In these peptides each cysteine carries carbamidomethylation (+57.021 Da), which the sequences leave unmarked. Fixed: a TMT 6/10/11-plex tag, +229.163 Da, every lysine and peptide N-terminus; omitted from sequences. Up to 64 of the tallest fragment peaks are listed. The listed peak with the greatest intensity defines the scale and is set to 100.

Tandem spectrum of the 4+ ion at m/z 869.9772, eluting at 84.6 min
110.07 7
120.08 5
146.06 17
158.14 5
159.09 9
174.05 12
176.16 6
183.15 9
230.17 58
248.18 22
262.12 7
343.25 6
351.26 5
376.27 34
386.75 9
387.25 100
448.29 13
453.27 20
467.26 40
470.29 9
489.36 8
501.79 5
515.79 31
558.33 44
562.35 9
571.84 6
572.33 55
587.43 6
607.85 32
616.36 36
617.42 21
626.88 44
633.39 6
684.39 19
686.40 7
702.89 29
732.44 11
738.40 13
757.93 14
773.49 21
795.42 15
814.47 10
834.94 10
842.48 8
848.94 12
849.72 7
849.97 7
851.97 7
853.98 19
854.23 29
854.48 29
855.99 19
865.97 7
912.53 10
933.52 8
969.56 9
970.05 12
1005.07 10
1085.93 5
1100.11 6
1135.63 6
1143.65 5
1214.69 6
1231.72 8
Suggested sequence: KADCPIAW[+3.9949]ANLM[+15.9949]LFDYKDQLK, 0.90
PTMs: oxidation to kynurenine on W8 and oxidation on M12 | Calculated monoisotopic mass: 3475.9019 Da | Cleavages seen: 18 of 20 | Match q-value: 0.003 | Residues the ladder does not order: A2-D3, Y16-K17
Peaks accounted for:
immonium F 120.08
immonium W 159.09
cleaved tag 230.17
internal-AW[+3.9949] 262.12
y1 376.27
b3 2+ 387.25
b4 2+ 467.26
y2 489.36
b5 2+ 515.79
b6 2+ 572.33
b1 587.43
b7 2+ 607.85
y3 617.42
y6 2+ 626.88
y7 2+ 684.39
b8 2+ 702.89
y4 732.44
b9 2+ 738.40
y8 2+ 757.93
b3 773.49
b10 2+ 795.42
y9 2+ 814.47
b11 2+ 851.97
precursor-CH4SO 4+ 853.98
precursor-CH4SO 4+ iso1 854.23
precursor-CH4SO 4+ iso2 854.48
b4 933.52
b6 1143.65
b7 1214.69

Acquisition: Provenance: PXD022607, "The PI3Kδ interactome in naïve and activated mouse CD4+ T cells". The analysed material came from Mus musculus. The digestion used trypsin. Instrument: Q Exactive Plus; fragmentation: HCD.